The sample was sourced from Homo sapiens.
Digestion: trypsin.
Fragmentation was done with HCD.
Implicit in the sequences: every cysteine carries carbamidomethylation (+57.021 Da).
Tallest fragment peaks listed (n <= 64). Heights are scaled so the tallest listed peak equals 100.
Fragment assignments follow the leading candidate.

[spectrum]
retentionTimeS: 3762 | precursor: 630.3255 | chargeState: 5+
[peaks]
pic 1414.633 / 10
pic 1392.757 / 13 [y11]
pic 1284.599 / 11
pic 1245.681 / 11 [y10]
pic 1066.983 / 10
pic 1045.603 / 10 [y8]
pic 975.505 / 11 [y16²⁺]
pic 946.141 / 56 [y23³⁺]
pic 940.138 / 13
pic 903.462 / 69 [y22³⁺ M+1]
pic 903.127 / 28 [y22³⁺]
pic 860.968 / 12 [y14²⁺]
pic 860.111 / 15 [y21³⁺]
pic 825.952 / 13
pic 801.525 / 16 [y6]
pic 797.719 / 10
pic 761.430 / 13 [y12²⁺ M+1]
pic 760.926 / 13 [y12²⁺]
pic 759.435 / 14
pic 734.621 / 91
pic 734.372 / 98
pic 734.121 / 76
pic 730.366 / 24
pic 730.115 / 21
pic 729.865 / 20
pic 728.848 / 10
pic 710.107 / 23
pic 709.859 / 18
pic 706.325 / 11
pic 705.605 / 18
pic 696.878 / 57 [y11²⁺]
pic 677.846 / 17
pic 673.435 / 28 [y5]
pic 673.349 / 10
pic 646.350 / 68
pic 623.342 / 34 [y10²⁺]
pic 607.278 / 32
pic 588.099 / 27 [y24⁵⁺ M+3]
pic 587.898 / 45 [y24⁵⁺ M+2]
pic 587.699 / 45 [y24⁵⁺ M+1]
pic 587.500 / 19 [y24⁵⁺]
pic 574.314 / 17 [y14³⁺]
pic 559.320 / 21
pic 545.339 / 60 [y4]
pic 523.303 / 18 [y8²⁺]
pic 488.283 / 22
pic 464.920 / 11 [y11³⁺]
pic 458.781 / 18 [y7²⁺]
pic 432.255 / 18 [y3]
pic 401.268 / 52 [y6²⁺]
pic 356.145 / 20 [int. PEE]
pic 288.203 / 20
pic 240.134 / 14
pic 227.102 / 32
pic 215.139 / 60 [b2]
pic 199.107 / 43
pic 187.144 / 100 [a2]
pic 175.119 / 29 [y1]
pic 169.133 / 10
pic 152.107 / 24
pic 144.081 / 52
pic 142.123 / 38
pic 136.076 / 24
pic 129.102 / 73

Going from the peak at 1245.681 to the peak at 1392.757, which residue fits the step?
The match is phenylalanine (F): gap 147.076, residue mass 147.068.

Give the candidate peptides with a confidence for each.
LTPEEIERMVNDAEKFAEEDKKLKER
Est. probability: 0.99